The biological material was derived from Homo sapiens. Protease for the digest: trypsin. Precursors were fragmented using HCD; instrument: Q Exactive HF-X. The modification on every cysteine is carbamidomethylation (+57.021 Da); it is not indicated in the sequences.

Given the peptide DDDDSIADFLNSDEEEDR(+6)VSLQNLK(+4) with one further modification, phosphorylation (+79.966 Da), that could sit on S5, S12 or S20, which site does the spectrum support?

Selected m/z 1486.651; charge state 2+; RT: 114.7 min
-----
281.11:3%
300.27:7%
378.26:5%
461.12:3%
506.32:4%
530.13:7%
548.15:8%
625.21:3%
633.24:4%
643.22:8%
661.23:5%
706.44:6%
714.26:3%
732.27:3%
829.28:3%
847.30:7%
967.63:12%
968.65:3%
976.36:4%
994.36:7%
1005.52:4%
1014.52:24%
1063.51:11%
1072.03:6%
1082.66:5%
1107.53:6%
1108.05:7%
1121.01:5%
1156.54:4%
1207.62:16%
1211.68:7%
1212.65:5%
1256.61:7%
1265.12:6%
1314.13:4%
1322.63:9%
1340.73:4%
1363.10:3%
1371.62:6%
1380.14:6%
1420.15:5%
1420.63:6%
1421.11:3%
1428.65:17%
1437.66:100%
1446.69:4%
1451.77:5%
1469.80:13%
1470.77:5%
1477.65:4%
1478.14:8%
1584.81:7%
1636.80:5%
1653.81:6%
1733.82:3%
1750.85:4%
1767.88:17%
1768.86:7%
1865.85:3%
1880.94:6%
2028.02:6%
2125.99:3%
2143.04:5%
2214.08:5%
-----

Answer: S12 (DDDDSIADFLNS(ph)DEEEDR(+6)VSLQNLK(+4)). Take b5 at 548.15, b9 at 994.36 and y17++ at 1063.51: this evidence fits S12 and not S5. S12 fits y8 at 967.63, y12 at 1469.80 and y13 at 1584.81; the alternative, S20, fails to.

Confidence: firm
Ion assignments: 1437.66 p-H3PO4++, 1014.52 y17-H3PO4++, 1767.88 y15-H3PO4, 1207.62 y21-H3PO4++, 1469.80 y12, 967.63 y8, 1063.51 y17++, 1322.63 y23-H3PO4++, 548.15 b5, 1478.14 p-NH3++, 643.22 b6-H2O, 530.13 b5-H2O, 1256.61 y21++, 1584.81 y13, 1211.68 y10, 994.36 b9, 847.30 b8, 1072.03 y18-H3PO4++, 706.44 y6, 1380.14 y24-H3PO4++, 1420.63 y24-NH3++, 1653.81 y14-H3PO4, 1880.94 y16-H3PO4, 2028.02 y17-H3PO4, 1265.12 y22-H3PO4++, 1371.62 y23++, 1121.01 y18++, 1420.15 y24-H2O++, 2214.08 y19-H3PO4, 378.26 y3, 1451.77 y12-H2O, 2143.04 y18-H3PO4, 661.23 b6, 1082.66 y9, 976.36 b9-H2O, 506.32 y4, 1340.73 y11, 1156.54 y19++, 633.24 a6, 1477.65 p-H2O++, 1314.13 y22++, 829.28 b8-H2O, 1865.85 y15, 2125.99 y17, 1363.10 y23-NH3++, 732.27 b7, 1733.82 y14-H2O, 714.26 b7-H2O, 461.12 b4